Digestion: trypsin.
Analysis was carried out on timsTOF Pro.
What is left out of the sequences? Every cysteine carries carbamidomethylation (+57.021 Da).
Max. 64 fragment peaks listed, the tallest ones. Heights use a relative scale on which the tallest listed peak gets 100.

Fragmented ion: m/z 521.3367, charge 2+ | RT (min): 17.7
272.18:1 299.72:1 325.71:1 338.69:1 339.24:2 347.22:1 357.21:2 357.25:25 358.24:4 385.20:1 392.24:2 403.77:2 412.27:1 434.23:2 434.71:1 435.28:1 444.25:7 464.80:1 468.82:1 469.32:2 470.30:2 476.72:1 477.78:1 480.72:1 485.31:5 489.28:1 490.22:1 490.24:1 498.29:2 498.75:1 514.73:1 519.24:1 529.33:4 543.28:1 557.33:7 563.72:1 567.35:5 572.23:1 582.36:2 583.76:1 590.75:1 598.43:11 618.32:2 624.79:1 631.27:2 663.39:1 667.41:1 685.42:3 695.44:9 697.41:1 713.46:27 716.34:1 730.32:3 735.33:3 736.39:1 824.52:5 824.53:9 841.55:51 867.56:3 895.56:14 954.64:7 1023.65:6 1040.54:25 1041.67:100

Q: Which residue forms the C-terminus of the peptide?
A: Lysine, i.e. K.

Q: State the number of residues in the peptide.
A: Its length is 9 residues.

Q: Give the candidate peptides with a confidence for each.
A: SIKDLKPIK
Conf.: very strong

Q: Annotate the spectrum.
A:
1041.67,parent
841.55,y7
713.46,y6
357.25,y3
895.56,b8
598.43,y5
824.53,y7-NH3
695.44,y6-H2O
954.64,y8
444.25,b4
557.33,b5
485.31,internal KDLK
529.33,a5
685.42,b6
867.56,a8
339.24,y3-H2O
357.21,internal IKD
470.30,internal IKDL
299.72,y5 2+
667.41,b6-H2O
412.27,y7-H2O 2+
468.82,y8-H2O 2+

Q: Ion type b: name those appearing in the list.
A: b4, b5, b6 and b8.

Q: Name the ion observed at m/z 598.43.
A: m/z 598.43, ion y5, the last 5 residues (LKPIK), charge 1+.